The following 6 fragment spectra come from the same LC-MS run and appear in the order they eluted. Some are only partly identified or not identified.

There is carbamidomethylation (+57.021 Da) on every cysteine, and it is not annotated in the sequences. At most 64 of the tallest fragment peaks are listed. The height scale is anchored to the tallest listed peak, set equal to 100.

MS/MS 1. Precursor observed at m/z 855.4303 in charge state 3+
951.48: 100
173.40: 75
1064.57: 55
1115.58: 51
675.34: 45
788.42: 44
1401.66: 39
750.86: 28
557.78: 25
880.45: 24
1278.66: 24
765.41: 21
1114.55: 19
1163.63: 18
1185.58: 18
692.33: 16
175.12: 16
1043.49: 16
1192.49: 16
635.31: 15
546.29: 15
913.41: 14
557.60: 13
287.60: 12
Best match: unidentified

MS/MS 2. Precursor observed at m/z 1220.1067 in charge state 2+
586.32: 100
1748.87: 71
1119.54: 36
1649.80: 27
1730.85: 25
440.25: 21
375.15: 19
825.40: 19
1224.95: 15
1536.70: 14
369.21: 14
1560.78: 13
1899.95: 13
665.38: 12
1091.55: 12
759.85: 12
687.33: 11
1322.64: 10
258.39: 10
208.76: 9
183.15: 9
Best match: no confident match

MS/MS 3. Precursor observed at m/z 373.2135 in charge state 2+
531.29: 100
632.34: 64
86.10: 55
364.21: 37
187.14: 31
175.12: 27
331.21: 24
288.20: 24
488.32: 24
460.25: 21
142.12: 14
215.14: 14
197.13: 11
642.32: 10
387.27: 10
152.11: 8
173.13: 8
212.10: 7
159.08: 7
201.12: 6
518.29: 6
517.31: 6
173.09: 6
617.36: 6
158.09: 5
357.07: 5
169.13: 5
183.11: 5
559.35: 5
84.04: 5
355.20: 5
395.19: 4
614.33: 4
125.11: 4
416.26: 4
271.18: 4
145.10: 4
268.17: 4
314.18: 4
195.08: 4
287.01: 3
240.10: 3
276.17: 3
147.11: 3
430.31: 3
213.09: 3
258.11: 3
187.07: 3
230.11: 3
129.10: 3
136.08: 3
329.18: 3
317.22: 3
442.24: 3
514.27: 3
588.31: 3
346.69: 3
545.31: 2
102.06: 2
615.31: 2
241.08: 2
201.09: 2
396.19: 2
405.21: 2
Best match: LTAEGVR, probability 90%
Peak labels:
84.04,E-H2O immonium
86.10,L/I immonium
102.06,E immonium
145.10,internal-TA-CO
158.09,y1-NH3
159.08,internal-EG-CO
173.09,internal-TA
175.12,y1
187.07,internal-EG
187.14,a2
197.13,b2-H2O
201.09,internal-AE
215.14,b2
240.10,internal-AEG-H2O
258.11,internal-AEG
268.17,b3-H2O
314.18,y3-NH3
331.21,y3
364.21,parent-H2O²⁺
442.24,y4-H2O
460.25,y4
514.27,y5-NH3
531.29,y5
614.33,y6-H2O
615.31,y6-NH3
632.34,y6

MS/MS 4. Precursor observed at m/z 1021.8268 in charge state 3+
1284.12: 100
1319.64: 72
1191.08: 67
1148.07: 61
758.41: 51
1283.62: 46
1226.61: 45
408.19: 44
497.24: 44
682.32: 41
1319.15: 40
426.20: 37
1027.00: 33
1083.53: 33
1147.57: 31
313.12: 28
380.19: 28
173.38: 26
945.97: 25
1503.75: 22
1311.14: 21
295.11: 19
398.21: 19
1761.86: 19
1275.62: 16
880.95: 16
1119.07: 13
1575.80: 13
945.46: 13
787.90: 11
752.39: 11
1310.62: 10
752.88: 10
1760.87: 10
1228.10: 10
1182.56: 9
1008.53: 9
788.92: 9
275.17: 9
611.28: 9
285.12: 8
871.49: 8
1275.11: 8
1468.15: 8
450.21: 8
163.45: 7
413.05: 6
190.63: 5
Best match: no reliable match

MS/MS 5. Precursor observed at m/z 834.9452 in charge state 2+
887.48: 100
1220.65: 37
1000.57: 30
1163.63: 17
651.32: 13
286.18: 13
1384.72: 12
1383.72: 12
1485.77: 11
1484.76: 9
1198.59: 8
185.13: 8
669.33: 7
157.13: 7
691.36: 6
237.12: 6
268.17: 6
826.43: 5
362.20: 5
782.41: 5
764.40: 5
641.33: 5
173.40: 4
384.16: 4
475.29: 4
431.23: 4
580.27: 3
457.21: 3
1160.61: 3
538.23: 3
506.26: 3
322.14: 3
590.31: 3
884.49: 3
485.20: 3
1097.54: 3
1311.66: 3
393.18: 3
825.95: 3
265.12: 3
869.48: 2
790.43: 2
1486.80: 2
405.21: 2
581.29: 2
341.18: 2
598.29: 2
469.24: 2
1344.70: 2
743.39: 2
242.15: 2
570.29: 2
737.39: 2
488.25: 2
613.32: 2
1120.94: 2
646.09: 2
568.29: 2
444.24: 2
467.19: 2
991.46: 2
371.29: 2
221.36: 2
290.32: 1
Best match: not identified

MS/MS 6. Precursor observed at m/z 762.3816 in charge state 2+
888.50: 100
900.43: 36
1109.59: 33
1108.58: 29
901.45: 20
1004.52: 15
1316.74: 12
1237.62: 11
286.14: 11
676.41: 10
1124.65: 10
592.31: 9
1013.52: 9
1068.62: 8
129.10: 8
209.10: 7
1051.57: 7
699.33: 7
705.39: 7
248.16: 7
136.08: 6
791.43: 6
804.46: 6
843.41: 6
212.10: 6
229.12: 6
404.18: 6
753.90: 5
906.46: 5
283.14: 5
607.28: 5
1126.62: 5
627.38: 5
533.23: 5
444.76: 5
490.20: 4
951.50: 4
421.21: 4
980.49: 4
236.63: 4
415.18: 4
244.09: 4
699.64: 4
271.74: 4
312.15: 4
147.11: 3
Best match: GEGGPLLGPSAYFMK, probability 90%
Peak labels:
129.10,y1-H2O
136.08,Y immonium
147.11,y1
212.10,internal-GGP
244.09,b3
843.41,y7
900.43,y8
1013.52,y9
1108.58,y10-H2O
1109.59,y10-NH3
1126.62,y10
Apparently also in the isolation window: ADVEGYPDVAALFR, charge 2, m/z 761.88; its peaks: b3 286.14, b4 415.18, y6 676.41, y8 888.50, y9 1051.57, y11 1237.62

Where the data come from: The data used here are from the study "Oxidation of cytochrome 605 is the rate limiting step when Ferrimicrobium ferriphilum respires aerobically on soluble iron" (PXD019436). Sample species: Ferrimicrobium acidiphilum DSM 19497. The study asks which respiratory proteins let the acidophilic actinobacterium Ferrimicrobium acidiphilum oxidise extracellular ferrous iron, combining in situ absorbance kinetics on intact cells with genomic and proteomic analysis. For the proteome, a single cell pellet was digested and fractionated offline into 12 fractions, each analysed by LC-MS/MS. Protein cleavage by trypsin. Spectra were acquired by HCD fragmentation; the instrument was Orbitrap Fusion.